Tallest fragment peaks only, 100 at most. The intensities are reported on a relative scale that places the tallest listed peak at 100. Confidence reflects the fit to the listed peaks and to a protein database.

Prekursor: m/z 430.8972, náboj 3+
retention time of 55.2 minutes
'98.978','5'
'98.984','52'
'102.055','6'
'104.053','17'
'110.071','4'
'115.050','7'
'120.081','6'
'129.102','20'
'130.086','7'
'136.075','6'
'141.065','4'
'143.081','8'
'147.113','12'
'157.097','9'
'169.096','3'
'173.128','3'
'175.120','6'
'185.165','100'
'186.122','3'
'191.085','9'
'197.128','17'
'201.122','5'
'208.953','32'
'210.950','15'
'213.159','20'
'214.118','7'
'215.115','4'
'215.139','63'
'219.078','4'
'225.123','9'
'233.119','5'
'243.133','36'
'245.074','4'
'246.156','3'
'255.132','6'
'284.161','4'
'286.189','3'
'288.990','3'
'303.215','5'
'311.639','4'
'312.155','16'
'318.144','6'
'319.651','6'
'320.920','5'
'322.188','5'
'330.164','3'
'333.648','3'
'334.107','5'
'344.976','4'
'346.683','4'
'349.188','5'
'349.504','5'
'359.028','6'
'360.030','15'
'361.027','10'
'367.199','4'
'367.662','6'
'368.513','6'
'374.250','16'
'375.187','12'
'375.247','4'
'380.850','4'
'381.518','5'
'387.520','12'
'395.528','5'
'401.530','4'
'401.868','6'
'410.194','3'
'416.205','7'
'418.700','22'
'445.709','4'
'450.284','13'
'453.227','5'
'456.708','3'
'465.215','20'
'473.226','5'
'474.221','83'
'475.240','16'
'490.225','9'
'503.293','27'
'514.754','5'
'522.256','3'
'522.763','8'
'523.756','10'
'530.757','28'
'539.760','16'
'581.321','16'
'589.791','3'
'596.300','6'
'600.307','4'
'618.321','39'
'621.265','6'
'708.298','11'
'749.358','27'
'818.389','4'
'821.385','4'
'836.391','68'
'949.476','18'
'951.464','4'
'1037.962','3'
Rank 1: VIELSMDEARK (99%)
Formula: C54H95N15O19S | Calculated mass: 1289.6649 Da | Explained intensity: 42% | Bonds covered: 10 of 10 | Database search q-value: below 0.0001 | Organism: Bacillus atrophaeus | Measured neutral mass: 1289.670 Da | Order not fixed by the main ion series: none
Ion assignments: 102.055: imm. E | 104.053: imm. M | 129.102: y1-H2O | 130.086: y1-NH3 | 147.113: y1 | 185.165: a2 | 213.159: b2 | 286.189: y2-NH3 | 303.215: y2 | 312.155: ELS-H2O internal | 330.164: ELS internal | 334.107: SMD internal | 374.250: y3 | 375.187: y6 2+ | 418.700: y7 2+ | 475.240: y8 2+ | 503.293: y4 | 530.757: y9-H2O 2+ | 539.760: y9 2+ | 596.300: y10 2+ | 600.307: y5-H2O | 618.321: y5 | 749.358: y6 | 818.389: y7-H2O | 836.391: y7 | 949.476: y8

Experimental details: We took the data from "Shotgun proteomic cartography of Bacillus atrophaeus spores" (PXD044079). Taxonomy: Bacillus atrophaeus ATCC 9372. Sample conditions: strain: ATCC 9372; material: spores; extract: SDS-PAGE single band, trypsin digest. Proteins were digested with trypsin. Spectrometer: Q Exactive HF.